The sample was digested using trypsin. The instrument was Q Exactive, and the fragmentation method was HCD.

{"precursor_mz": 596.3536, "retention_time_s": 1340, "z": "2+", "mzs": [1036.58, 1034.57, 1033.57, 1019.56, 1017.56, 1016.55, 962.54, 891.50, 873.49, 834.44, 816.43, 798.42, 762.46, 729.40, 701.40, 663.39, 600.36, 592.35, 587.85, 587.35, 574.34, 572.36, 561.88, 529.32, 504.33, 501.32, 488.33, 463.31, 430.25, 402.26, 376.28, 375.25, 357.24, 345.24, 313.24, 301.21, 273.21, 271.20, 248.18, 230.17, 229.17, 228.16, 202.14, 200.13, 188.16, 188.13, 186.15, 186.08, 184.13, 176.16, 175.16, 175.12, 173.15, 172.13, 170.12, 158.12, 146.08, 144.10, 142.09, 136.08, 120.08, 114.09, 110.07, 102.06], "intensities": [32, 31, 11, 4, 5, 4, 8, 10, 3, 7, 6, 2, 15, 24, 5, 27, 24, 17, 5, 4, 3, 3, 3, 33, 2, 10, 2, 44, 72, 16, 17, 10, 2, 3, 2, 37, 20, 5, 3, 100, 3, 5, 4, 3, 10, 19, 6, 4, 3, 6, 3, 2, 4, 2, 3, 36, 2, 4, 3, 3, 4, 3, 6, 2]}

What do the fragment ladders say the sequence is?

Given a precursor m/z of 596.3536 and a charge of 2+, the neutral mass equals 1190.693 Da.

The y series goes from the C-terminus, and its starting value is water plus a proton (19.018):
y1 376.28: +357.26 = K(+229.16)
y2 463.31: +87.03 = S
y3 592.35: +129.04 = E
y4 663.39: +71.04 = A
y5 762.46: +99.07 = V
y6 891.50: +129.04 = E
Last y -> MH+ (whole peptide): 300.20 = A with the terminal +229.16

b-ion ladder, read starting at the N-terminus, from a single proton (1.007):
b1 301.21: +300.20 = A with the terminal +229.16
b2 430.25: +129.04 = E
b3 529.32: +99.07 = V
b4 600.36: +71.04 = A
b5 729.40: +129.04 = E
b6 816.43: +87.03 = S
From the last b ion to the whole peptide (MH+, less water): 357.26 = K(+229.16)

The matched peptide reads (tmt)-AEVAESK(tmt) and has a calculated mass of 1190.691 Da.

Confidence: 99%
Peaks accounted for: imm E 102.06 | whole tag 230.17 | a1 273.21 | b1 301.21 | y1 376.28 | a2 402.26 | b2 430.25 | y2 463.31 | a3 501.32 | b3 529.32 | a4 572.36 | y3-H2O 574.34 | precursor-H2O++ 587.35 | precursor-H2O++ 13C 587.85 | y3 592.35 | b4 600.36 | y4 663.39 | a5 701.40 | b5 729.40 | y5 762.46 | b6-H2O 798.42 | b6 816.43 | y6-H2O 873.49 | y6 891.50